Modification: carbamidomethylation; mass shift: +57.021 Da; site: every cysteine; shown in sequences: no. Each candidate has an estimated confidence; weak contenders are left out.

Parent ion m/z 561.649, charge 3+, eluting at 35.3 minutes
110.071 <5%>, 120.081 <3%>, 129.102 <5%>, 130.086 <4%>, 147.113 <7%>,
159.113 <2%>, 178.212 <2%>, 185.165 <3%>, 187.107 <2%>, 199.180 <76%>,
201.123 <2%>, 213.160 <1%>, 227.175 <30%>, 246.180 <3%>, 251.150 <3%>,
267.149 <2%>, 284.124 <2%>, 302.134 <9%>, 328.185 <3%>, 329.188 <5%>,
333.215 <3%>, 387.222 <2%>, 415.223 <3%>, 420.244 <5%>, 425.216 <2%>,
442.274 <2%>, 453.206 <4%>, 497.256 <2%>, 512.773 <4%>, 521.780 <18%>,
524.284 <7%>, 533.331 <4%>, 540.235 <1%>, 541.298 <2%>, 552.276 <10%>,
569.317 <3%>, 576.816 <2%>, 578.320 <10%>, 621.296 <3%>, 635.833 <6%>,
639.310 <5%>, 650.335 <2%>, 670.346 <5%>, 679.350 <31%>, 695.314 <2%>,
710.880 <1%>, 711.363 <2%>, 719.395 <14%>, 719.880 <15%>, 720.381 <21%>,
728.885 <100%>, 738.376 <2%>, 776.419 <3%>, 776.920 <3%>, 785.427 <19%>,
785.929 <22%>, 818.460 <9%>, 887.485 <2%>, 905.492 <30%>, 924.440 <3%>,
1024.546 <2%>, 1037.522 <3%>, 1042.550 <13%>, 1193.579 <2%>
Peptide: IIVSDLHSVGEISSVK [0.99]
Calculated monoisotopic mass: 1681.9251 Da
Backbone bonds with an ion: 14 of 15
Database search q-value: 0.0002
Marked peaks:
110.071 → immonium H
129.102 → y1-H2O
130.086 → y1-NH3
147.113 → y1
159.113 → internal VS-CO
185.165 → internal IV-CO
187.107 → internal VS
199.180 → a2
201.123 → internal IS
213.160 → internal IV
227.175 → b2
246.180 → y2
251.150 → internal LH
284.124 → internal VSD-H2O
302.134 → internal VSD
333.215 → y3
387.222 → internal ISSV
415.223 → internal IVSD
420.244 → y4
453.206 → internal SDLH
512.773 → y10-H2O²⁺
521.780 → y10²⁺
533.331 → y5
569.317 → y11-H2O²⁺
578.320 → y11²⁺
635.833 → y12²⁺
670.346 → y13-H2O²⁺
679.350 → y13²⁺
719.395 → y7
719.880 → y14-H2O²⁺
720.381 → y14-H2O²⁺ M+1
728.885 → y14²⁺
776.419 → y15-H2O²⁺
776.920 → y15-NH3²⁺
785.427 → y15²⁺
785.929 → y15²⁺ M+1
818.460 → y8
887.485 → y9-H2O
905.492 → y9
1024.546 → y10-H2O
1042.550 → y10

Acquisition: Conditions of this sample: run type: standard; material: synthetic tryptic peptide pool. Instrument: Orbitrap Fusion ETD (fragmentation by HCD). The peptides are synthetic standards.